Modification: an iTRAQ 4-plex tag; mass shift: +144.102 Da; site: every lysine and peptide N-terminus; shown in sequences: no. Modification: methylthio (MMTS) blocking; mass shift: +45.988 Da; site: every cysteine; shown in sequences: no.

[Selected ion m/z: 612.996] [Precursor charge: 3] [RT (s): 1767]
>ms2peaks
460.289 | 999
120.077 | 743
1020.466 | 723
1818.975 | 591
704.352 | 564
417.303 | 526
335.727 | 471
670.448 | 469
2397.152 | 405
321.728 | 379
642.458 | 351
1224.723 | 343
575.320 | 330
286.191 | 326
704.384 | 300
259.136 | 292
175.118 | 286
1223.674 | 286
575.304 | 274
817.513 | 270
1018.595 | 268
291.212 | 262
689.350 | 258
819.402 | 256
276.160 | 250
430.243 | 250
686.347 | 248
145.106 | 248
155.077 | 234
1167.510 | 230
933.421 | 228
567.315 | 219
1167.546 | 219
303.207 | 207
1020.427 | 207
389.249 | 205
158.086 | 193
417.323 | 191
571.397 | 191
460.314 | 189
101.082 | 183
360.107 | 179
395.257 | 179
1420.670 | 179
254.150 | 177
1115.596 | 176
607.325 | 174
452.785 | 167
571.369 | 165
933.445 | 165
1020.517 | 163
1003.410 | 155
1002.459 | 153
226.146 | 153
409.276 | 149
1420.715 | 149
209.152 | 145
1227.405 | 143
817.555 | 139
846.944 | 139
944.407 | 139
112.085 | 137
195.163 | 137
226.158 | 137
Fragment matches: 175.118: y1+ | 389.249: y3+ | 460.289: y4+ | 575.320: y5+ | 704.352: y6+ | 933.421: y8+ | 1020.466: y9+ | 1167.510: y10+ | 1420.670: y13+ | 417.303: b1+ | 286.191: b3++ | 670.448: b4+ | 335.727: b4++ | 817.513: b5+ | 452.785: b6++ | 1018.595: b7+ | 567.315: b8++ | 689.350: b10++ | 259.136: y2-NH3+ | 686.347: y6-H2O+ | 1002.459: y9-H2O+ | 1115.596: b8-H2O+ | 607.325: parent-NH3+++ | 254.150: internal PGV | 112.085: Imm-R-NH3
Potential peptides:
1) KPGVFSNDEDAITR [50%]
2) KPGVFSNDEDALTR [50%]
Measured neutral mass: 1835.966 Da

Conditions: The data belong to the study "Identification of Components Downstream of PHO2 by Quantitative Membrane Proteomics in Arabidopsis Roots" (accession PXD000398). Source organism: Arabidopsis thaliana. The study searched for proteins downstream of the ubiquitin-conjugating enzyme PHO2 in Arabidopsis roots. It used iTRAQ-labelled quantitative membrane proteomics, comparing wild type and the pho2 mutant under two phosphate growth conditions, with SCX-fractionated replicate sets. Recorded for this sample: material: root; fraction: SCX fraction 48. Protease used: trypsin. Spectrometer: TripleTOF 5600.